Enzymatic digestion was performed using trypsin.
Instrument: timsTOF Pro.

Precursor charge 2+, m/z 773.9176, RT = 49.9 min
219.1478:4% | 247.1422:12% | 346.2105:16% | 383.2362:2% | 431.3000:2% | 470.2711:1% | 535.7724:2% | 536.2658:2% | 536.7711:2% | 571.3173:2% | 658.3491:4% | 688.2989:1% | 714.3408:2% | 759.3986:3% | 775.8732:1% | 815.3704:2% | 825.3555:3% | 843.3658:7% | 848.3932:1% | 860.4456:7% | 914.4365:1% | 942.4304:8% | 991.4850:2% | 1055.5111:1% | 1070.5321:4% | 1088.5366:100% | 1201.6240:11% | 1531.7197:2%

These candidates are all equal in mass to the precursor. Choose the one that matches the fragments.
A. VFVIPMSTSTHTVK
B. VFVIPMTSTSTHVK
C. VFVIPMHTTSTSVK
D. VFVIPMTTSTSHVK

D
For the b and y ions, the match counts are 6 for A, 9 for B, 6 for C and 11 for D.

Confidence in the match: very high, 99%
Explained peaks:
mz,ion
219.1478,a(2)
247.1422,b(2)
346.2105,b(3)
383.2362,y(3)
470.2711,y(4)
535.7724,y(10)-H2O²⁺
571.3173,y(5)
658.3491,y(6)
759.3986,y(7)
860.4456,y(8)
991.4850,y(9)
1070.5321,y(10)-H2O
1088.5366,y(10)
1201.6240,y(11)